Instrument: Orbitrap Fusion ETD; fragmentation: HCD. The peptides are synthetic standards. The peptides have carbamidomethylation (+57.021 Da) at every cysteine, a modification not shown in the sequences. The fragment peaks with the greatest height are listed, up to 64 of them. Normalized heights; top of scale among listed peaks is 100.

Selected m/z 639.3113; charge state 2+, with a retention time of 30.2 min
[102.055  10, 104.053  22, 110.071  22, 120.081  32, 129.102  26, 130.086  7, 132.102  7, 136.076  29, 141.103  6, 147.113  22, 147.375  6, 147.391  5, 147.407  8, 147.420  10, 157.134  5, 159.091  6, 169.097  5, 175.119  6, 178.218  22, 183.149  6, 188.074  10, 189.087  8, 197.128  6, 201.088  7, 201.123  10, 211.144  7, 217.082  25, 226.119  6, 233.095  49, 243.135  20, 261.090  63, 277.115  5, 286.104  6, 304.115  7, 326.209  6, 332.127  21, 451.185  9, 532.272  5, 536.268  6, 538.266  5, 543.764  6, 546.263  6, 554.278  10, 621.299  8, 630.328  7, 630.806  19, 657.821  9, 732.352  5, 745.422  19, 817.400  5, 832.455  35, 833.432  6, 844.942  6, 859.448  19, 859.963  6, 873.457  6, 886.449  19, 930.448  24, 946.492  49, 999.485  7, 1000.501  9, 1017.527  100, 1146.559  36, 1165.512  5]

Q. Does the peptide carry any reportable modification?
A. No reportable modification.

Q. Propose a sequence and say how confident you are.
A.
#1 MEANSGRLASEL: 0.99

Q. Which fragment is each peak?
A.
ion	m/z
immonium E	102.055
immonium M	104.053
y1	132.102
internal SE-CO	189.087
internal EA	201.088
internal SE	217.082
a2	233.095
y2-H2O	243.135
b2	261.090
b3	332.127
parent-NH3++	630.806
y7	745.422
y8	832.455
b9	930.448
y9	946.492
b10-H2O	999.485
y10-NH3	1000.501
y10	1017.527

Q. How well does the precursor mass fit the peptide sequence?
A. With a calculated m/z of 639.3114, the error comes to -0.1 ppm.

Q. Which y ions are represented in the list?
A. y1, y7, y8, y9 and y10.

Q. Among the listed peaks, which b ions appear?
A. b2, b3 and b9.

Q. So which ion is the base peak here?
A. Assignment for m/z 1017.527: y10, i.e. the last 10 residues (ANSGRLASEL), charge 1+.